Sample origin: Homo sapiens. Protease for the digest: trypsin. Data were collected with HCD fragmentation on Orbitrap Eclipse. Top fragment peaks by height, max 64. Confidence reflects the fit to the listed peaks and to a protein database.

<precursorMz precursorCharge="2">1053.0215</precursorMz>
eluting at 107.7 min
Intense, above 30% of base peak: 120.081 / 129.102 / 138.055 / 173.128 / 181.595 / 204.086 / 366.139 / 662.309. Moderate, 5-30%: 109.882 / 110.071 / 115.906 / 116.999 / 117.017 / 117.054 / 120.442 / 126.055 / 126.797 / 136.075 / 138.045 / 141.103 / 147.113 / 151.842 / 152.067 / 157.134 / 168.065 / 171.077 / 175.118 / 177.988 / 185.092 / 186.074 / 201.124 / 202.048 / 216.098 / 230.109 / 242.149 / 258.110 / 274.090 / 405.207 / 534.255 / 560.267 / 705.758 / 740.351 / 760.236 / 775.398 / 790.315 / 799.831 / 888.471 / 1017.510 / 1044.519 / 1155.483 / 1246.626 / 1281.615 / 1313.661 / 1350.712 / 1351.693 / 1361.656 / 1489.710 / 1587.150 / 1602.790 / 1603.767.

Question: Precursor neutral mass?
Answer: Using (m/z − 1.00728) × 2, the mass is 2104.028 Da.

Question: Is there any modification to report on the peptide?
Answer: No, there is none to report.

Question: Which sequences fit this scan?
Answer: SLSSQLQDTQELLQEETR (firm)

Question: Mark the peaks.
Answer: {"173.128": "a2", "175.118": "y1", "201.124": "b2", "405.207": "y3", "534.255": "y4", "662.309": "y5", "775.398": "y6", "888.471": "y7", "1017.510": "y8", "1044.519": "p-17^2", "1246.626": "y10", "1361.656": "y11", "1489.710": "y12", "1602.790": "y13"}

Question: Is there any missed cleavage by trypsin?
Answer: Zero missed sites.

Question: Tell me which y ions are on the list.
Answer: y1, y3, y4, y5, y6, y7, y8, y10, y11, y12 and y13.